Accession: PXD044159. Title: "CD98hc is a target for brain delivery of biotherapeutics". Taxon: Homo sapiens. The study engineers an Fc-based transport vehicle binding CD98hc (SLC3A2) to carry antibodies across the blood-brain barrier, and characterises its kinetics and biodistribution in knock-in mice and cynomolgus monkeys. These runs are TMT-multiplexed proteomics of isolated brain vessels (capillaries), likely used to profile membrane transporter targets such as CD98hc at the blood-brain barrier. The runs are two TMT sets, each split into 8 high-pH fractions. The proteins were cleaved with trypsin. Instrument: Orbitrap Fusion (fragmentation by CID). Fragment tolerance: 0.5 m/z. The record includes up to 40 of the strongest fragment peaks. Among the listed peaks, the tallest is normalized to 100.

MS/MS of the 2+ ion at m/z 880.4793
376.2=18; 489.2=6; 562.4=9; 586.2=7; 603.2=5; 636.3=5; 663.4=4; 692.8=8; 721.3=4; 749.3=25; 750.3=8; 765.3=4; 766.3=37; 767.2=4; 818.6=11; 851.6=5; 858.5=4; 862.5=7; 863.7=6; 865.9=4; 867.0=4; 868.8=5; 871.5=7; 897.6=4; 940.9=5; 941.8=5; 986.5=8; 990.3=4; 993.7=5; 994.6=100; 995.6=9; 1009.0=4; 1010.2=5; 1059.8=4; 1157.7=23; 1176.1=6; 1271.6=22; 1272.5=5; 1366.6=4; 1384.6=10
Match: DFLLNYPFSTSVK(+229.16)
ID confidence: 99%
Modifications: a TMT 6/10/11-plex tag on K13 | Calculated mass: 1758.9395 Da | Precursor mass error: +2.6 ppm | Intensity explained: 73% | Bond coverage: 7 of 12 | Source protein: Serine protease 23 (PRSS23, O95084) | Location: 143-155 | Measured neutral mass: 1758.944 Da
Identified fragments: y3+ at 562.4 | y4+ at 663.4 | y6+ at 897.6 | y7+ at 994.6 | y8+ at 1157.7 | y9+ at 1271.6 | y9++ at 636.3 | y10++ at 692.8 | b4+ at 489.2 | b5+ at 603.2 | b6+ at 766.3 | b5-NH3+ at 586.2 | b6-NH3+ at 749.3 | b3+ or y1+ at 376.2 | b12+ or y10+ at 1384.6 | precursor-H2O++ at 871.5 | b6+ 13C at 767.2 | y7+ 13C at 995.6 | y9+ 13C at 1272.5